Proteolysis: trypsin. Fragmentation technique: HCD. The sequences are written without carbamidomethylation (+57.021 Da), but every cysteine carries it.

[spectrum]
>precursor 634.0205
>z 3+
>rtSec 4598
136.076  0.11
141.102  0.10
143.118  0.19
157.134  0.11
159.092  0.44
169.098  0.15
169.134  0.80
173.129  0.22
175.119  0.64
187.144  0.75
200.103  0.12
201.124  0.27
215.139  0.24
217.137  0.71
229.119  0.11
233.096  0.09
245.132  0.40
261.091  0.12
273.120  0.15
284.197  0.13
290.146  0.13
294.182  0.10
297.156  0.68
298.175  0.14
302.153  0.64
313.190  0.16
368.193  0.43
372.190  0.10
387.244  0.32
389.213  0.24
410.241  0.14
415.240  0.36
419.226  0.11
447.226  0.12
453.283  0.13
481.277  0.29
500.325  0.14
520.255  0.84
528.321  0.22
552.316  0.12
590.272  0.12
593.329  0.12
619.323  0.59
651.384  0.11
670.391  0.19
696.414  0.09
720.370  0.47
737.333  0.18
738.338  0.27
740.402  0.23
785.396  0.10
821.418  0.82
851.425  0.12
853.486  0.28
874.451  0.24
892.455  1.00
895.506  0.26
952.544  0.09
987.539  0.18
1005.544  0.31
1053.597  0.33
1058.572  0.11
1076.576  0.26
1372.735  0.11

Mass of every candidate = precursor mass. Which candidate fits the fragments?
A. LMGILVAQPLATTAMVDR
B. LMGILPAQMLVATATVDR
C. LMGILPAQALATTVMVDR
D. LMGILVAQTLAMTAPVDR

Chosen: C (LMGILPAQALATTVMVDR). b and y ions matched in the spectrum: 9 for A, 10 for B, 17 for C and 8 for D.

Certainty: firm, 99%
Annotated peaks:
| m/z | ion |
|---|---|
| 141.102 | int. PA-CO |
| 169.098 | int. PA |
| 173.129 | int. TV-CO |
| 175.119 | y1+ |
| 200.103 | int. AQ |
| 201.124 | int. TV |
| 217.137 | a2+ |
| 245.132 | b2+ |
| 273.120 | y2-NH3+ |
| 284.197 | int. GIL |
| 290.146 | y2+ |
| 297.156 | int. PAQ |
| 302.153 | b3+ |
| 368.193 | int. PAQA |
| 372.190 | y3-NH3+ |
| 387.244 | a4+ |
| 389.213 | y3+ |
| 410.241 | int. LPAQ |
| 415.240 | b4+ |
| 481.277 | int. PAQAL |
| 500.325 | a5+ |
| 520.255 | y4+ |
| 528.321 | b5+ |
| 552.316 | int. PAQALA |
| 619.323 | y5+ |
| 696.414 | b7+ |
| 720.370 | y6+ |
| 821.418 | y7+ |
| 874.451 | y8-H2O+ |
| 892.455 | y8+ |
| 895.506 | b9+ |
| 1005.544 | y9+ |
| 1058.572 | y10-H2O+ |
| 1076.576 | y10+ |
| 1372.735 | y13+ |